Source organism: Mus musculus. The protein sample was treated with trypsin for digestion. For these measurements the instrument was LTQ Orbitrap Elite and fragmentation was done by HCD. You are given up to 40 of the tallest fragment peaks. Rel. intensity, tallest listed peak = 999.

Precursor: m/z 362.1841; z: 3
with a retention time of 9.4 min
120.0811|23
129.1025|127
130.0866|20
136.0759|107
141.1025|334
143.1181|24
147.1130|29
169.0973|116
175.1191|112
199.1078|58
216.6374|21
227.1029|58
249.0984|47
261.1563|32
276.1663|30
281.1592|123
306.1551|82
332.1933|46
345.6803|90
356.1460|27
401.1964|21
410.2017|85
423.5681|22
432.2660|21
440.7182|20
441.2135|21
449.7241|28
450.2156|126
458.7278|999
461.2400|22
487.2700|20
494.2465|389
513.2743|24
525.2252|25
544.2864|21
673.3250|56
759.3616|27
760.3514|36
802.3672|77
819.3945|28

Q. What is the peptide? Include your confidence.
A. PAPEEERTR - secure, 99%

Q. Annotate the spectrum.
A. a2 141.1025, b2 169.0973, y1 175.1191, int(PE-CO) 199.1078, y3++ 216.6374, int(PE) 227.1029, y2 276.1663, y4++ 281.1592, y7+++ 306.1551, y5++ 345.6803, int(PEE) 356.1460, y6-H2O++ 401.1964, y6++ 410.2017, y3 432.2660, y7-H2O++ 449.7241, y7-NH3++ 450.2156, y7++ 458.7278, y8++ 494.2465, y4-NH3 544.2864, y5-NH3 673.3250, y6-NH3 802.3672, y6 819.3945